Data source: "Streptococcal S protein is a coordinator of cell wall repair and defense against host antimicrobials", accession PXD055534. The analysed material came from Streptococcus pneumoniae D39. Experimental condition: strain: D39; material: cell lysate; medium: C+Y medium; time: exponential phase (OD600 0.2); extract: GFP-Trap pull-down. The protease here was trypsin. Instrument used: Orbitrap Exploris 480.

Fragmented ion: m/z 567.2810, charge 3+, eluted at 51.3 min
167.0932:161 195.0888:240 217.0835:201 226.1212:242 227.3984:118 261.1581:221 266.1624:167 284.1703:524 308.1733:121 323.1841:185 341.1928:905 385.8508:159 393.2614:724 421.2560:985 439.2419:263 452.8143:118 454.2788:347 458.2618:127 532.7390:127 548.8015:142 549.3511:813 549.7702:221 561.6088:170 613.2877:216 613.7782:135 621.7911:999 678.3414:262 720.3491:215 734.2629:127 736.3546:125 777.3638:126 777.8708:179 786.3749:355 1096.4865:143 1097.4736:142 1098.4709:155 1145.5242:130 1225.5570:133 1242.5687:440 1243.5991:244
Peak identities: 261.16 -> y2; 1145.52 -> y9; 1242.57 -> y10; 621.79 -> y10^2+; 678.34 -> y11^2+; 786.37 -> y13^2+; 458.26 -> b4; 720.35 -> b12^2+; 777.36 -> b13^2+; 1225.56 -> y10-NH3; 613.29 -> y10-NH3^2+; 777.87 -> y13-NH3^2+; 561.61 -> parent-NH3^3+
Best candidate: KTDLPSSDREFYNK
Confidence: high, 90%
PTMs: none
Monoisotopic mass: 1698.8213 Da
Precursor mass error: -0.1 ppm
Bonds covered: 6 of 13
Measured neutral mass: 1698.821 Da